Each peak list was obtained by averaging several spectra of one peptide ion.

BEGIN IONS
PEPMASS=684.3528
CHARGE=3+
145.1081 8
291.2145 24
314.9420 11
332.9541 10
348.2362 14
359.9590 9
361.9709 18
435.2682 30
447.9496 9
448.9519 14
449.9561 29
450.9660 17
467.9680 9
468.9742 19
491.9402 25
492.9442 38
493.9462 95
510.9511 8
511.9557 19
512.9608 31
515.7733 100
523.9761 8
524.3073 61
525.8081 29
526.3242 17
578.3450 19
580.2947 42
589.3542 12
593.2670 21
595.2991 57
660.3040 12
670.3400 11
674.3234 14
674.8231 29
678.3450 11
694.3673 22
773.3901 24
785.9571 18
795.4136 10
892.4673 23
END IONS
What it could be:
- (+144.10)-DGK(+144.10)PTQDEPTVC(+57.02)SGK(+144.10) - 99%
PTMs: an iTRAQ 4-plex tag on the N-terminus, an iTRAQ 4-plex tag on K3, carbamidomethylation on C12 and an iTRAQ 4-plex tag on K15
Monoisotopic mass: 2050.0366 Da
Share of listed intensity explained: 39%
Bonds covered: 9 of 14
Residues whose order the peaks leave open: D1-K3, P4-D7
Ions assigned: b7++ at 515.7733, y4+ at 595.2991, b8++ at 580.2947, y3+ at 435.2682, y1+ at 291.2145, y7+ at 892.4673, y5+ at 694.3673, y11-H2O++ at 674.3234, y2+ at 348.2362, b3+ at 589.3542, b10-H2O++ at 670.3400, precursor-H2O+++ at 678.3450, y6+ at 795.4136, whole tag at 145.1081

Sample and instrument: Sample from Plasmodium falciparum. Fragmentation | HCD.